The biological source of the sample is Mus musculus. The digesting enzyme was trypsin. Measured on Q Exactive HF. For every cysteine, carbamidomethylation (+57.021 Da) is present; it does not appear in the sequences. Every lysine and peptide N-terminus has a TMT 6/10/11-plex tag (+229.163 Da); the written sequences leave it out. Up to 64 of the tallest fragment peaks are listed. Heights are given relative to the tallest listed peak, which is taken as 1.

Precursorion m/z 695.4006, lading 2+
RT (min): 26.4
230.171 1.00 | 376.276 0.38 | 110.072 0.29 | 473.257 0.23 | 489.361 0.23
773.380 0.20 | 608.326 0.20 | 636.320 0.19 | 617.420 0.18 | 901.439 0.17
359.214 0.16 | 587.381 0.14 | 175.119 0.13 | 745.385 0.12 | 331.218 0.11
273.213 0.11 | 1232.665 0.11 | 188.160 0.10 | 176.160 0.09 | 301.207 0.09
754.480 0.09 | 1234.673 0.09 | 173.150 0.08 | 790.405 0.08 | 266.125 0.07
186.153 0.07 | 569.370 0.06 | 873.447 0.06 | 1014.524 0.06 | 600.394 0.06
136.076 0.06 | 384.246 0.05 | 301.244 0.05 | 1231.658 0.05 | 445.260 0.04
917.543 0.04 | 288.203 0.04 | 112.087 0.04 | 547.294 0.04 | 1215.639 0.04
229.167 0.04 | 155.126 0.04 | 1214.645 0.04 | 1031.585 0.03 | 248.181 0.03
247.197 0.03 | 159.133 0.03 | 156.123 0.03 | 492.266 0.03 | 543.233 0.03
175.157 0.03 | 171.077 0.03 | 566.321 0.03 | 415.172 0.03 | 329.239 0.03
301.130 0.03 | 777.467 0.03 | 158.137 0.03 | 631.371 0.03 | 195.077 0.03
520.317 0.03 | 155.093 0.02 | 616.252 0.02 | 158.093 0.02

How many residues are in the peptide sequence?
A total of 7 residues.

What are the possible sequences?
ENYHQIK - 99%

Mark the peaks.
110.072,H immonium
136.076,Y immonium
230.171,intact tag
266.125,int(HQ)
301.130,int(YH)
331.218,a1
359.214,b1
376.276,y1
415.172,int(NYH)
445.260,a2
473.257,b2
489.361,y2
543.233,int(NYHQ)
600.394,y3-NH3
608.326,a3
617.420,y3
636.320,b3
745.385,a4
754.480,y4
773.380,b4
873.447,a5
901.439,b5
917.543,y5
1014.524,b6
1031.585,y6

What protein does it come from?
Nebulin (Neb, A0A571BF58), residues 5395 to 5401.